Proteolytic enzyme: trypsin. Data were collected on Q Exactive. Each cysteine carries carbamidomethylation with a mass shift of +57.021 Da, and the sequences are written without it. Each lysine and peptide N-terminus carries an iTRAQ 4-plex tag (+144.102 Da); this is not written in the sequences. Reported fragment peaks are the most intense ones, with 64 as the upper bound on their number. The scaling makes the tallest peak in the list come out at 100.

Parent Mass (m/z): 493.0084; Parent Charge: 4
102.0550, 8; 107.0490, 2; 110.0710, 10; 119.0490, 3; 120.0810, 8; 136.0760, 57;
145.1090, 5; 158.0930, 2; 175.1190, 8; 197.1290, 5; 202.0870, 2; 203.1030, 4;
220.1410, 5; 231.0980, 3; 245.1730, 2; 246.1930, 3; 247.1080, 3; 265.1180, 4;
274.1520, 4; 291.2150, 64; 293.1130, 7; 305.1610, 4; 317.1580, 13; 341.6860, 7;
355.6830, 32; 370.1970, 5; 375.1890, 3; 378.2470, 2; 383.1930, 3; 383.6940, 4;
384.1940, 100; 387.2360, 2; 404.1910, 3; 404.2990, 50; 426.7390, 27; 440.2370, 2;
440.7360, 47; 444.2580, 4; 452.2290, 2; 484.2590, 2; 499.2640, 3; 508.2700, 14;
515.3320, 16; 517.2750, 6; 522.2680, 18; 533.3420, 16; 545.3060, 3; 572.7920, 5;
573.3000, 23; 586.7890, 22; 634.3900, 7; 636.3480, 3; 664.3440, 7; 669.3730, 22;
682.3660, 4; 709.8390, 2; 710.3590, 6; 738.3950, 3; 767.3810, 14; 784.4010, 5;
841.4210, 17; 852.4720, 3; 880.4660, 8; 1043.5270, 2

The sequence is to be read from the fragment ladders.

The precursor at m/z 493.0084, charge 4+, has a neutral mass of 1968.004 Da.

y series | from C-terminus | start H2O + H+ (19.018):
y1 291.2150: +272.1972 = K(+144.10)
y2 404.2990: +113.0840 = L/I
y3 533.3420: +129.0430 = E
y4 634.3900: +101.0480 = T
Gap from the last y ion to MH+: 1334.62 = residues left unassigned

Start at 1.007 (a proton) and follow the b series from the N-terminus:
b1 274.1520: +273.1447 = E with the terminal +144.10
b2 387.2360: +113.0840 = L/I
b3 444.2580: +57.0220 = G
b4 573.3000: +129.0420 = E
b5 710.3590: +137.0590 = H
b6 767.3810: +57.0220 = G
b7 880.4660: +113.0850 = L/I
b8 1043.5270: +163.0610 = Y

Given the precursor mass, the b ion at 1043.5270 and the y ion at 634.3900 break bonds that are 292.10 apart: perhaps E + Y (order unknown)

Putting the steps together: ELGEHGLY[292.10 Da]TELK. This is not a full sequence. Any L could be I.

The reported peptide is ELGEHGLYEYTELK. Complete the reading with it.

EY weighs 292.106, for the gap of 292.10.
Total: 1968.008 Da calculated, 1968.004 Da from the precursor.

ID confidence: 99%
Peak identities: 291.2150 = y1 | 404.2990 = y2 | 533.3420 = y3 | 634.3900 = y4 | 274.1520 = b1 | 387.2360 = b2 | 444.2580 = b3 | 573.3000 = b4 | 710.3590 = b5 | 355.6830 = b5(2+) | 767.3810 = b6 | 384.1940 = b6(2+) | 880.4660 = b7 | 440.7360 = b7(2+) | 1043.5270 = b8 | 522.2680 = b8(2+) | 586.7890 = b9(2+) | 515.3320 = y3-H2O | 375.1890 = b6-H2O(2+) | 709.8390 = b11-H2O(2+) | 545.3060 = a4 | 682.3660 = a5 | 852.4720 = a7 | 203.1030 = int TE-CO | 231.0980 = int TE | 247.1080 = int YT-H2O | 265.1180 = int YT | 293.1130 = int YE | 102.0550 = immonium E | 110.0710 = immonium H | 136.0760 = immonium Y | 145.1090 = cleaved tag